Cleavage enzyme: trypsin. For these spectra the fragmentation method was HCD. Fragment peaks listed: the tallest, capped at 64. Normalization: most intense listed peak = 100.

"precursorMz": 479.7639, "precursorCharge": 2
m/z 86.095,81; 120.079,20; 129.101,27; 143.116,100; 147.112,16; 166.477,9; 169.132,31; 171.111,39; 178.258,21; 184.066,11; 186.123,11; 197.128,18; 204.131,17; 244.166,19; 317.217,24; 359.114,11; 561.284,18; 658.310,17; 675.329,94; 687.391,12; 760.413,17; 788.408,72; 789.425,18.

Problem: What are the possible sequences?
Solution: GLLNEDLGK - 0.99

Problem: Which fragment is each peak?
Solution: 86.095 (imm(L/I)), 129.101 (y1-H2O), 143.116 (a2), 147.112 (y1), 171.111 (b2), 186.123 (y2-H2O), 204.131 (y2), 317.217 (y3), 561.284 (y5), 675.329 (y6), 788.408 (y7)

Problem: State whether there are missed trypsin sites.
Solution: No missed sites.

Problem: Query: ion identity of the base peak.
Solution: The identity of the m/z 143.116 peak is a2: the first 2 residues (GL), charge 1+, minus CO.

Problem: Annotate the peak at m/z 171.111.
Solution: The ion observed at m/z 171.111 is b2. It represents the first 2 residues (GL), charge 1+.

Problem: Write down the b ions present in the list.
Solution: b2.